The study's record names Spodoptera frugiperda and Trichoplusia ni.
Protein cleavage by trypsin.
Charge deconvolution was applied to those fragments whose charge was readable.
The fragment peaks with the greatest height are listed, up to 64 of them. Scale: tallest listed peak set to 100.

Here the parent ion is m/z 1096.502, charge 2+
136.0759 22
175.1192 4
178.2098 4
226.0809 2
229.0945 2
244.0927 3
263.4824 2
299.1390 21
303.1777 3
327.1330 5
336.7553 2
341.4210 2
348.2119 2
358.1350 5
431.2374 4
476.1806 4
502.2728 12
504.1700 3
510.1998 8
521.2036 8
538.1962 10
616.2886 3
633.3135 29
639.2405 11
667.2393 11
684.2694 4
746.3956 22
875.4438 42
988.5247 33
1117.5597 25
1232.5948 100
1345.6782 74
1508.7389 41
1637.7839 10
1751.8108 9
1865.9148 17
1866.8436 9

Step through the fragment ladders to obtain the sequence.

Precursor m/z = 1096.502, charge = 2+, neutral mass = 2190.989 Da.

y ions in order from the C-terminus, measured from water plus a proton (19.018):
y1 175.1192: +156.1014 = R
y2 303.1777: +128.0585 = Q
y3 431.2374: +128.0597 = Q
y4 502.2728: +71.0354 = A
y5 633.3135: +131.0407 = M
y6 746.3956: +113.0821 = L/I
y7 875.4438: +129.0482 = E
y8 988.5247: +113.0809 = L/I
y9 1117.5597: +129.0350 = E
y10 1232.5948: +115.0351 = D
y11 1345.6782: +113.0834 = L/I
y12 1508.7389: +163.0607 = Y
y13 1637.7839: +129.0450 = E
y14 1751.8108: +114.0269 = N
Spacing between the final y ion and MH+: 440.19 = a gap, not read here

b ions read from the N-terminal end; the starting point is a proton (1.007):
b2 327.1330: +326.1257 = maybe Y + Y
b? 684.2694: +357.1364 = a gap, not read here

From b 327.1330, y 1751.8108 and the neutral mass: 114.06 = maybe N, or G + G

These steps get as far as <gap 326.1257><gap 114.06>NEYLDELELMAQQR, leaving the gaps open. Each L may be isoleucine.

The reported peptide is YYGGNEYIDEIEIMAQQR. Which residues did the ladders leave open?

326.1257 = YY (calculated 326.127)
114.06 = GG (calculated 114.043)
Whole peptide: calculated 2190.989 Da, measured 2190.989.

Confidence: 99%
Peak annotations: 136.0759 immonium Y | 175.1192 y1 | 226.0809 int. NE-H2O | 229.0945 int. GGN | 244.0927 int. NE | 299.1390 a2 | 303.1777 y2 | 327.1330 b2 | 358.1350 int. GGNE | 431.2374 y3 | 502.2728 y4 | 538.1962 b5-NH3 | 616.2886 y5-NH3 | 633.3135 y5 | 667.2393 b6-NH3 | 684.2694 b6 | 746.3956 y6 | 875.4438 y7 | 988.5247 y8 | 1117.5597 y9 | 1232.5948 y10 | 1345.6782 y11 | 1508.7389 y12 | 1637.7839 y13 | 1751.8108 y14